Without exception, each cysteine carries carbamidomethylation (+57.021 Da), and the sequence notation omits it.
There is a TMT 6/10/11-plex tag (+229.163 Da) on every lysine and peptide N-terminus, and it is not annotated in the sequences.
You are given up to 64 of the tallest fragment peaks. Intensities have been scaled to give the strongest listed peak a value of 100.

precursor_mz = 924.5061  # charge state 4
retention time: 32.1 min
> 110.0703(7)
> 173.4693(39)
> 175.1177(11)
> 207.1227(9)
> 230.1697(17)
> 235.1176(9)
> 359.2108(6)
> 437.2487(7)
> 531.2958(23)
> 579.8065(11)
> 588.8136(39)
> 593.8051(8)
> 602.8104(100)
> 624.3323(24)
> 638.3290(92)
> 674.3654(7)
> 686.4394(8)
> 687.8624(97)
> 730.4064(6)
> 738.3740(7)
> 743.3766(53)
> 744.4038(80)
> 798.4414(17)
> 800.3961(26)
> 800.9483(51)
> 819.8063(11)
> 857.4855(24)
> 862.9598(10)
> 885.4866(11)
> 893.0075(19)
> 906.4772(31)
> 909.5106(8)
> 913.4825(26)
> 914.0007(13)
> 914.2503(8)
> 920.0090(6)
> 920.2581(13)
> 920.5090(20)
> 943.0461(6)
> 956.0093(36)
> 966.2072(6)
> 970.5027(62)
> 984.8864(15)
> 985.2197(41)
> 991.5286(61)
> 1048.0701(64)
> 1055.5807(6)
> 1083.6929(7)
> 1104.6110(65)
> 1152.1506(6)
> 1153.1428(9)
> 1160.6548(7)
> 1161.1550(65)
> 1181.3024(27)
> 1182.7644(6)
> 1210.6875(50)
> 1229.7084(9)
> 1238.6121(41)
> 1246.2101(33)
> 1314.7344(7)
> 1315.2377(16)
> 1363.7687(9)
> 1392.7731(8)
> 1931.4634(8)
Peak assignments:
ion	m/z
y1	175.1177
y3	437.2487
y6	738.3740
y10	1238.6121
y11^2+	798.4414
y12^2+	862.9598
y13^2+	906.4772
y14^2+	956.0093
y15^2+	991.5286
y16^2+	1048.0701
y17^2+	1104.6110
y18^2+	1161.1550
y19^2+	1210.6875
y20^2+	1246.2101
y21^2+	1314.7344
y25^3+	984.8864
y27^3+	1055.5807
b1	359.2108
b3	531.2958
b5	743.3766
b6	800.3961
b7	913.4825
b8	970.5027
b10^2+	602.8104
b11^2+	638.3290
b12^2+	687.8624
b13^2+	744.4038
b14^2+	800.9483
b15^2+	857.4855
b16^2+	893.0075
b20^3+	819.8063
y18-H2O^2+	1152.1506
b10-H2O^2+	593.8051
a7	885.4866
precursor-H2O^4+	920.0090
precursor-NH3^4+	920.2581
internal PH-CO	207.1227
internal PH	235.1176
immonium H	110.0703
intact tag	230.1697
precursor-NH3^4+ iso1	920.5090
y25^3+ iso1	985.2197
y21^2+ iso1	1315.2377
Likeliest peptide: EATPDGLGPHAVLLLAVSEKPFQQATEYVR
How sure: very high, 99%
Other contenders: n/a
Modified residues: only the fixed ones
Matched intensity: 84%
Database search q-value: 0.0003
Protein: alcohol dehydrogenase (CTHT_0004620, G0RXX4)
Location: 237-266
Organism: Chaetomium thermophilum

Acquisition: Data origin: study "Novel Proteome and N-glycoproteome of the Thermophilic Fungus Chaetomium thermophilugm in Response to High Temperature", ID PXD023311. The specimen is from Thermochaetoides thermophila. Recorded for this sample: strain: CGMCC 3.17990; material: mycelium; medium: CCM medium; time: 3 days growth; temperature: 30, 50 and 55 °C mixed in one TMT set; fraction: 12. Peptides were generated by digestion with trypsin. Data were collected with HCD fragmentation on Q Exactive Plus.